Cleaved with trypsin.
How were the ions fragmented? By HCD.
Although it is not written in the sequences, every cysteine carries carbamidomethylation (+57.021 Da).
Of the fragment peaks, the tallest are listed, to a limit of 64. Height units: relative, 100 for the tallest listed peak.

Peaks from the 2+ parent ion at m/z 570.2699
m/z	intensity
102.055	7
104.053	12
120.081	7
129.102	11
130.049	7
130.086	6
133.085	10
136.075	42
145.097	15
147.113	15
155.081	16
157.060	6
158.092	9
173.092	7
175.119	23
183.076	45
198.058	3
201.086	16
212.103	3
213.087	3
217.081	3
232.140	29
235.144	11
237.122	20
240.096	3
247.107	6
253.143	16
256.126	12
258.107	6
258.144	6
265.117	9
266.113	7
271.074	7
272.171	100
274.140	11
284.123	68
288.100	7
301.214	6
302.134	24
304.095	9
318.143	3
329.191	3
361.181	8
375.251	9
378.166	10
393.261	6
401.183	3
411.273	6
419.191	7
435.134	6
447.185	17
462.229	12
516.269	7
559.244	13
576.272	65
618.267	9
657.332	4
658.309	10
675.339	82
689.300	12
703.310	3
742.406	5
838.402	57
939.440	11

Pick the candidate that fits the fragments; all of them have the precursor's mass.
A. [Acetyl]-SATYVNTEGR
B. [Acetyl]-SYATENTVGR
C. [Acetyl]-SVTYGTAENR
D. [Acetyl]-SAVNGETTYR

A, sequence [Acetyl]-SATYVNTEGR.

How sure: near certain, 99%
Fragment assignments: 175.119 -> y1 | 232.140 -> y2 | 361.181 -> y3 | 462.229 -> y4 | 576.272 -> y5 | 675.339 -> y6 | 838.402 -> y7 | 130.049 -> b1 | 201.086 -> b2 | 302.134 -> b3 | 158.092 -> y1-NH3 | 559.244 -> y5-NH3 | 657.332 -> y6-H2O | 658.309 -> y6-NH3 | 183.076 -> b2-H2O | 284.123 -> b3-H2O | 447.185 -> b4-H2O | 102.055 -> a1 | 173.092 -> a2 | 274.140 -> a3 | 237.122 -> int. TY-CO | 247.107 -> int. TY-H2O | 265.117 -> int. TY | 136.075 -> immonium Y